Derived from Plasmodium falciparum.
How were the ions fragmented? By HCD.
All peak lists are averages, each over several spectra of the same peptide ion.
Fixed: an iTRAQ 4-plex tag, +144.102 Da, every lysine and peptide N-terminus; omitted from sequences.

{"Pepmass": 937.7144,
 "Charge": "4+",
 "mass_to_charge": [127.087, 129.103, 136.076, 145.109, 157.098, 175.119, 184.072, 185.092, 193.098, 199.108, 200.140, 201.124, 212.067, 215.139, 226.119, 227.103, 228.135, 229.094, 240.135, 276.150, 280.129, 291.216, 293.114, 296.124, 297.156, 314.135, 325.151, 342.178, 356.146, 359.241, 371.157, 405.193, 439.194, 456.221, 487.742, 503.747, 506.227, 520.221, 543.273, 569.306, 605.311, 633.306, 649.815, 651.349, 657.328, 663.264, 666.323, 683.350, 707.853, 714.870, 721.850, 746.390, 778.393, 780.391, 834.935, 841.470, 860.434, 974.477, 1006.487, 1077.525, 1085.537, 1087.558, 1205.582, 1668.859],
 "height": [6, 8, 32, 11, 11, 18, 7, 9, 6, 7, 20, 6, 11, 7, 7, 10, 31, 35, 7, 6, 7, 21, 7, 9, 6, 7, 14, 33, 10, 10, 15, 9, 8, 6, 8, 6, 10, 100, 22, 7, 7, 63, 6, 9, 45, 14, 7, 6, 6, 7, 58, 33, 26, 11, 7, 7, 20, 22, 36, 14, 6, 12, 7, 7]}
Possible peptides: {"NRPLTDEDLDELLPSEGYEIVQAPEEYEAIR": "90%"}
Elemental formula: C161[13C]3H255N40[15N]O59
Calculated monoisotopic mass: 3746.8285 Da
Matched intensity: 39%
Order taken from the database: N1-D6, E7-D8, L9-D10, P14-V21, P24-E25, Y27-E28, A29-I30
Peak assignments:
Imm-Y	136.076
whole tag	145.109
y1	175.119
internal-PSE-H2O	296.124
internal-QAP	297.156
internal-PSE	314.135
internal-PEE	356.146
y3	359.241
internal-PSEG	371.157
y8++	503.747
b8++	543.273
y5	651.349
b10++	657.328
internal-PSEGYE	663.264
b11++	721.850
b12++	778.393
y6	780.391
b13++	834.935
b6	841.470
y8	1006.487
y9	1077.525
b8	1085.537
y10	1205.582
b13	1668.859